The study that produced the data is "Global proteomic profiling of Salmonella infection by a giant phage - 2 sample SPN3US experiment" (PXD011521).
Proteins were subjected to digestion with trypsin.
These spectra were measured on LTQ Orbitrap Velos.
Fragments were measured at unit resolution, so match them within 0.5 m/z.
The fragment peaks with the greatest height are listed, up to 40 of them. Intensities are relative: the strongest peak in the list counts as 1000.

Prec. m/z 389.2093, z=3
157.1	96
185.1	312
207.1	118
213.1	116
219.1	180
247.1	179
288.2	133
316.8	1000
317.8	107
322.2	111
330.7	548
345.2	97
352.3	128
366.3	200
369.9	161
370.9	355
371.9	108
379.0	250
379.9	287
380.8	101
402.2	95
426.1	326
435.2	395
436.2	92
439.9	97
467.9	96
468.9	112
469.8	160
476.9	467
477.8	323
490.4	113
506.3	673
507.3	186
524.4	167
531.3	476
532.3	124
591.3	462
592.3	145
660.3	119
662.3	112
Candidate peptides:
1) [Gln->pyro-Glu]-QTGRPHAFLR: 0.99
Modified residues: cyclisation to pyroglutamate on the N-terminus
Formula: C52H80N18O13
Precursor mass error: -7.8 ppm
Matched intensity: 39%
Bond coverage: 5 of 9
Matched peaks:
157.1	96 y1-H2O
185.1	312 a2
207.1	118 n/a
213.1	116 b2
219.1	180 n/a
247.1	179 n/a
288.2	133 y2
316.8	1000 n/a
317.8	107 n/a
322.2	111 n/a
330.7	548 b6++
345.2	97 n/a
352.3	128 n/a
366.3	200 b7++
369.9	161 n/a
370.9	355 y6++
371.9	108 n/a
379.0	250 n/a
379.9	287 n/a
380.8	101 n/a
402.2	95 n/a
426.1	326 b4
435.2	395 y3
436.2	92 y3 isotope
439.9	97 b8++
467.9	96 n/a
468.9	112 n/a
469.8	160 n/a
476.9	467 n/a
477.8	323 n/a
490.4	113 n/a
506.3	673 y4
507.3	186 y4 isotope
524.4	167 n/a
531.3	476 n/a
532.3	124 n/a
591.3	462 n/a
592.3	145 n/a
660.3	119 b6
662.3	112 n/a